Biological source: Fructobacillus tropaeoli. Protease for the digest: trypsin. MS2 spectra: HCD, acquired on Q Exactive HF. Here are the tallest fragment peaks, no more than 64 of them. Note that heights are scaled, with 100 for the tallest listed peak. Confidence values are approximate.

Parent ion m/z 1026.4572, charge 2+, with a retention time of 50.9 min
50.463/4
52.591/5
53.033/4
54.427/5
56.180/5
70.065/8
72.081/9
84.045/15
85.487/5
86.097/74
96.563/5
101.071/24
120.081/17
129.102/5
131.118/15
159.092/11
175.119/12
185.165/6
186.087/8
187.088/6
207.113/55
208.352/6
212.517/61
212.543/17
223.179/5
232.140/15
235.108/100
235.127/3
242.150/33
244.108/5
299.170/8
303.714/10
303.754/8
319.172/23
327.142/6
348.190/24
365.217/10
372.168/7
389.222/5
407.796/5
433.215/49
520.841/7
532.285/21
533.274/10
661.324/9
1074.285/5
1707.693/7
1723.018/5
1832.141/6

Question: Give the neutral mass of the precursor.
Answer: 2050.900 Da, which is the difference m/z − 1.00728 multiplied by 2.

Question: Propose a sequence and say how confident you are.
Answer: SFLQGWEDENGQEVNSGR - very high

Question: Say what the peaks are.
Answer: y1 175.119 | y2 232.140 | y3 319.172 | y4 433.215 | y5 532.285 | y6 661.324 | b2 235.108 | b3 348.190 | b5 533.274 | a2 207.113 | internal QG 186.087 | internal LQ 242.150 | internal GW 244.108 | internal LQG 299.170 | internal QGW 372.168 | immonium V 72.081 | immonium E-18 84.045 | immonium L/I 86.097 | immonium Q 101.071 | immonium F 120.081 | immonium W 159.092

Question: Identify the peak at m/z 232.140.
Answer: That peak, m/z 232.140, is y2: the last 2 residues (GR), charge 1+.

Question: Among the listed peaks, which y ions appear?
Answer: y1, y2, y3, y4, y5 and y6.